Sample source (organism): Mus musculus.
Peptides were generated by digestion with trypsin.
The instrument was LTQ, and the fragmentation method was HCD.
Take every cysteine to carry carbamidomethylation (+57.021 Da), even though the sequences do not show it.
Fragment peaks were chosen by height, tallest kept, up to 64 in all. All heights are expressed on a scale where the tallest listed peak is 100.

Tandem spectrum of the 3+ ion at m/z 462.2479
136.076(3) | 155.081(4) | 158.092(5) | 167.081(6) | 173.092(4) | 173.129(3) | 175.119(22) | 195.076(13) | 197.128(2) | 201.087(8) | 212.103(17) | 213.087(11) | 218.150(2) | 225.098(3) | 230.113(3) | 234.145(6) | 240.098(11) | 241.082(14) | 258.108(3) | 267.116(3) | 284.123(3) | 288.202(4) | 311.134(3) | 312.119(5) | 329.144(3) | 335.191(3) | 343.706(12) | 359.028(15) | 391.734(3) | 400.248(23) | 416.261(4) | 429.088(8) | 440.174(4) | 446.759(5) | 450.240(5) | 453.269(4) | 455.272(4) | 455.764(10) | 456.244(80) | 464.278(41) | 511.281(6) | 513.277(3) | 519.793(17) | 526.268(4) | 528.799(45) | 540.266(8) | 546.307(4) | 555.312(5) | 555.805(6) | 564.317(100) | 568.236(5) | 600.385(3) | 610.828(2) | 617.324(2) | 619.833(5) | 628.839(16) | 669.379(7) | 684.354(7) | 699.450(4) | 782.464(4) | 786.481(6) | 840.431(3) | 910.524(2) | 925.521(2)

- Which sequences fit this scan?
  QEAEQLRNQIR (prob. 0.99)

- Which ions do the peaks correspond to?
  564.32  y9++
456.24  p-H2O+++
528.80  y8++
464.28  y7++
400.25  y6++
175.12  y1
519.79  y8-H2O++
628.84  y10++
241.08  b2-NH3
343.71  y5++
240.10  b2-H2O
455.76  y7-NH3++
201.09  int EA
540.27  b9-H2O++
669.38  y5-NH3
555.81  y9-NH3++
619.83  y10-H2O++
158.09  y1-NH3
312.12  b3-NH3
555.31  y9-H2O++
568.24  b5-H2O
782.46  y6-NH3
173.09  int EA-CO
440.17  b4-H2O
416.26  y3
288.20  y2
258.11  b2
230.11  a2
335.19  y5-NH3++
391.73  y6-NH3++
311.13  b3-H2O
329.14  b3
513.28  y4-NH3
910.52  y7-NH3

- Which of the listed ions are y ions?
  y1, y2, y3, y5, y6, y7, y8, y9 and y10.

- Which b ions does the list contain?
  b2 and b3.

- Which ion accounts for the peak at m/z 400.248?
  Ion y6++ is the peak at m/z 400.248: the last 6 residues (LRNQIR), charge 2+.

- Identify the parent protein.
  Guanine nucleotide-binding protein G(I)/G(S)/G(T) subunit beta-2 (Gnb2, P62880), residues 9 to 19.